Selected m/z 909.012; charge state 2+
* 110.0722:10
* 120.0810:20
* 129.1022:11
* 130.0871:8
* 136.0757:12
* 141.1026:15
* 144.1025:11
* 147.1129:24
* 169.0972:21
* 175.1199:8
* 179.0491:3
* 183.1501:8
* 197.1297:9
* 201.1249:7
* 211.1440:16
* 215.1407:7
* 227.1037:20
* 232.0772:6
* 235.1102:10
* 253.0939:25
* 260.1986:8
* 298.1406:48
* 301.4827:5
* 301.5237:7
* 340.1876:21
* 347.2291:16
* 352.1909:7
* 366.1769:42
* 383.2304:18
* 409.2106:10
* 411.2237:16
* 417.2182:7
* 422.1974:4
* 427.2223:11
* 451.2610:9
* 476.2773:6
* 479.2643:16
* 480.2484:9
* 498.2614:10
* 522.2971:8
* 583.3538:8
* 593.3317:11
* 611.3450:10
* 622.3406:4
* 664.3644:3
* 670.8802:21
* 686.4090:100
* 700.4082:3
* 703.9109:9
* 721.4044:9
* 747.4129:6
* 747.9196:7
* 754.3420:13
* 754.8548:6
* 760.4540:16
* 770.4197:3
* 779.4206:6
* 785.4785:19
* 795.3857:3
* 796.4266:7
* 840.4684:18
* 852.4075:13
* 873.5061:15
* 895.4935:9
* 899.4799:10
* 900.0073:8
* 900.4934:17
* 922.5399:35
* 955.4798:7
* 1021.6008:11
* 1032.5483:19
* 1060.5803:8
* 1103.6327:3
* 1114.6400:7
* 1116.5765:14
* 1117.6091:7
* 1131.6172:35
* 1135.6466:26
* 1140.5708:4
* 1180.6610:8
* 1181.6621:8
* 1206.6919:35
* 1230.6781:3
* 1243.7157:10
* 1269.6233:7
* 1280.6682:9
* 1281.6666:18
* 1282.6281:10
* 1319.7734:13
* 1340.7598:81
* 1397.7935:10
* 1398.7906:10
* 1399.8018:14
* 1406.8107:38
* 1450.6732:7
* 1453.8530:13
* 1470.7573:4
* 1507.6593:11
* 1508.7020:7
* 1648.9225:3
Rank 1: APEISLANVHVPLESIK
Estimated confidence: very strong, 99%
Elemental formula: C82H137N21O25
Explained intensity: 55%
Bond coverage: 15 of 16
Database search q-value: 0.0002
Precursor neutral mass: 1816.009 Da
Fragment ions:
686.4090	y6
298.1406	b3
1406.8107	y13
1206.6919	y11
922.5399	y8
1131.6172	b11
1135.6466	y10
147.1129	y1
340.1876	int. PEI
169.0972	b2
227.1037	int. PE
785.4785	y7
1032.5483	b10
383.2304	a4
900.4934	precursor-17^2
347.2291	y3
411.2237	b4
211.1440	int. PL
760.4540	y14^2
141.1026	a2
873.5061	y16^2
1319.7734	y12
1021.6008	y9
129.1022	y1-18
427.2223	int. PEIS
593.3317	b6-18
611.3450	b6
498.2614	b5
110.0722	immonium H
480.2484	b5-18
703.9109	y13^2
197.1297	int. VP
895.4935	b9
260.1986	y2
900.0073	precursor-18^2
130.0871	y1-17
183.1501	int. PL-28
201.1249	int. IS
796.4266	b8
779.4206	b15^2
476.2773	y4
1103.6327	a11
664.3644	b7-18
1648.9225	y15
770.4197	b15-18^2

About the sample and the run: Proteolytic enzyme: trypsin. How were the spectra acquired? On Q Exactive, using HCD.